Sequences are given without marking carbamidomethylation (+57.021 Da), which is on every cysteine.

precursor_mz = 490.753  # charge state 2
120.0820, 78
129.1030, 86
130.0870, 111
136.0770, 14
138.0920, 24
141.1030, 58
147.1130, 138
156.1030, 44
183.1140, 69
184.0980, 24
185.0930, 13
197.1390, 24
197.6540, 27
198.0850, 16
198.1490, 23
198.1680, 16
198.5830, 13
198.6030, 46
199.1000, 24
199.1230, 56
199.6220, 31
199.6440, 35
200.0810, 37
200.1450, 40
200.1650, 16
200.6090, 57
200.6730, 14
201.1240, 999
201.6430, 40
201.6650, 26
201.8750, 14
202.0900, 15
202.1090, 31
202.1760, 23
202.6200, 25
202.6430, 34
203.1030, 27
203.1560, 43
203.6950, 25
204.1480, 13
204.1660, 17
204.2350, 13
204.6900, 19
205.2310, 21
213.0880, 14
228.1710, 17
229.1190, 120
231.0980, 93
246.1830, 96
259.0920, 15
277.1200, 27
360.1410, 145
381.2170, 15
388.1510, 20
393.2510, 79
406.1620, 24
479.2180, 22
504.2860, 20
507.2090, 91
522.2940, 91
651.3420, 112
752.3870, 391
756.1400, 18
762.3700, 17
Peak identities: [(147.1130, "y1+ +K"), (246.1830, "y2+ +V"), (393.2510, "y3+ +F"), (522.2940, "y4+ +E"), (651.3420, "y5+ +E"), (752.3870, "y6+ +T"), (229.1190, "b2+ +DL"), (129.1030, "y1-H2O+"), (130.0870, "y1-NH3+"), (228.1710, "y2-H2O+"), (504.2860, "y4-H2O+"), (201.1240, "a2+"), (203.1030, "int(TE-CO)"), (213.0880, "int(TE-H2O)"), (231.0980, "int(TE)"), (259.0920, "int(EE)"), (277.1200, "int(EF)"), (360.1410, "int(TEE)"), (388.1510, "int(EEF-H2O)"), (406.1620, "int(EEF)"), (507.2090, "int(TEEF)"), (120.0820, "F immonium")]
Suggested sequence: DLTEEFVK 99%
PTMs: none; Calculated monoisotopic mass: 979.4862 Da; Intensity explained: 71%; Backbone bonds with an ion: 6 of 7; Measured neutral mass: 979.491 Da; Residues the ladder does not order: D1-L2

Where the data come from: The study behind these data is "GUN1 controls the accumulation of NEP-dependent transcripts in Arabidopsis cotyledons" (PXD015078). Sample organism: Arabidopsis thaliana. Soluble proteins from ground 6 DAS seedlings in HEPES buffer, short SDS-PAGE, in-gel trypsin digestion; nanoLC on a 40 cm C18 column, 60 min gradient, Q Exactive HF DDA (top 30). Enzyme: trypsin.